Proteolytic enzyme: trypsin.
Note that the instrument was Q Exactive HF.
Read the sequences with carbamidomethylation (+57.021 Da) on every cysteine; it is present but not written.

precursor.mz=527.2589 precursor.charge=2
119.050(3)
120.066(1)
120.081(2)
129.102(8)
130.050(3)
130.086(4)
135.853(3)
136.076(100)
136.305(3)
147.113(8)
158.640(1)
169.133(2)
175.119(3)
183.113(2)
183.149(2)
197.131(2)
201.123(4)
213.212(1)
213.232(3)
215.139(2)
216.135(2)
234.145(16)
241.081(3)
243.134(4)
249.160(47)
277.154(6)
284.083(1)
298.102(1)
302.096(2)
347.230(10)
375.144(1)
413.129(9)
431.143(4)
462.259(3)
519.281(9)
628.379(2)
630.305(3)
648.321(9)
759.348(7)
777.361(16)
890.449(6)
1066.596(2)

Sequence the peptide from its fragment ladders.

With m/z 527.2589 and charge 2+, the precursor has a neutral mass of 1052.503 Da.

The y ions, taken from the C-terminus, build up from water plus a proton (19.018):
y1 147.113: +128.095 = K
y2 234.145: +87.032 = S
y3 347.230: +113.085 = L/I
y4 462.259: +115.029 = D
y5 519.281: +57.022 = G
y6 648.321: +129.040 = E
y7 777.361: +129.040 = E
y8 890.449: +113.088 = L/I
The gap from the last y ion to the whole peptide (MH+) is 163.06, which corresponds to Y

The assignment is YLEEGDLSK, and calculation gives its mass as 1052.503 Da. The masses do not tell L from I, so that choice is not read from the ladders.

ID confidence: firm
Annotation:
immonium Y	136.08
a2	249.16
y2	234.15
y7	777.36
y3	347.23
y6	648.32
y5	519.28
y1	147.11
y1-H2O	129.10
y7-H2O	759.35
y8	890.45
b2	277.15
y1-NH3	130.09
LS internal	201.12
EEGD internal	431.14
LE internal	243.13
y4	462.26
y6-H2O	630.31
LE-CO internal	215.14
LS-H2O internal	183.11
y2-H2O	216.14